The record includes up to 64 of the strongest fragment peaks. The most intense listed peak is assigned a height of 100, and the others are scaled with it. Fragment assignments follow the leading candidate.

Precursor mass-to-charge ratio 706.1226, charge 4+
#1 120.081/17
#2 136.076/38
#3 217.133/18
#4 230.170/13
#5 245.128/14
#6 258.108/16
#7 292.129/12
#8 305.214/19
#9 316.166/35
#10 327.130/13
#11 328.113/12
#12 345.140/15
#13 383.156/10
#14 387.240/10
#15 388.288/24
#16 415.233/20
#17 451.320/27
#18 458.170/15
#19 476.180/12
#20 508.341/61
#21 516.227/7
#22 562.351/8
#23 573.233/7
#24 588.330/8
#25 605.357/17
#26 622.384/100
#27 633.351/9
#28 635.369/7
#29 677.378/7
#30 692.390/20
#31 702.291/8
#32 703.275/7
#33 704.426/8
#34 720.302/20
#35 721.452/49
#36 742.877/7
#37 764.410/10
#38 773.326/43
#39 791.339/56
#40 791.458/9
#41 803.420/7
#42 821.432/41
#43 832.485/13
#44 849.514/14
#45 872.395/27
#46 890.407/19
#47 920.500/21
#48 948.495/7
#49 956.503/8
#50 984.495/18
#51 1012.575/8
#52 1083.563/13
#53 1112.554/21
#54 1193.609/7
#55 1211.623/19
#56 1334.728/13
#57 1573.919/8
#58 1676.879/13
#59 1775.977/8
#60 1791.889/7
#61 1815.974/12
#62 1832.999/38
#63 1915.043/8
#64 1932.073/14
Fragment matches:
- 451.320: y1 +K[TMTpro]
- 508.341: y2 +G
- 622.384: y3 +N
- 721.452: y4 +V
- 849.514: y5 +Q
- 1012.575: y6 +Y
- 1573.919: y8 +K[TMTpro]E
- 1775.977: y10 +SD
- 1832.999: y11 +G
- 1932.073: y12 +V
- 258.108: b2 +QE
- 345.140: b3 +S
- 476.180: b4 +M
- 573.233: b5 +P
- 720.302: b6 +F
- 791.339: b7 +A
- 890.407: b8 +V
- 605.357: y3-NH3
- 704.426: y4-NH3
- 832.485: y5-NH3
- 1815.974: y11-NH3
- 1915.043: y12-NH3
- 327.130: b3-H2O
- 328.113: b3-NH3
- 458.170: b4-H2O
- 702.291: b6-H2O
- 703.275: b6-NH3
- 773.326: b7-H2O
- 872.395: b8-H2O
- 1791.889: b14-H2O
- 217.133: int. PF-CO
- 245.128: int. PF
- 292.129: int. YQ
- 316.166: int. PFA
- 415.233: int. PFAV
- 562.351: int. K[TMTpro]E
- 635.369: int. SDK[TMTpro]
- 677.378: int. DK[TMTpro]E
- 692.390: int. GSDK[TMTpro]
- 764.410: int. SDK[TMTpro]E
- 120.081: imm(F)
- 136.076: imm(Y)
- 305.214: tag ion
Interpretation: QESMPFAVVGSDK[TMTpro]EYQVNGK[TMTpro]
Estimated probability: 99%
Modified residues: a TMTpro tag on K13 and a TMTpro tag on K20
Molecular formula: C112[13C]14H199N27[15N]4O39S
Mass error: -0.0 ppm
Intensity explained: 76%
Cleavages seen: 16 of 19
Measured neutral mass: 2820.461 Da

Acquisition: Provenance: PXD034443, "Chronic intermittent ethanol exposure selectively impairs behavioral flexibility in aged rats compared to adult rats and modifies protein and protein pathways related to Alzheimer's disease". Species sampled: Rattus norvegicus. Conditions of this sample: material: hippocampus; time: young adult (8 weeks old at start); tmt mix: ethanol gavage and water gavage rats; fraction: 22. enzyme=trypsin. Mass spectrometer: Q Exactive HF.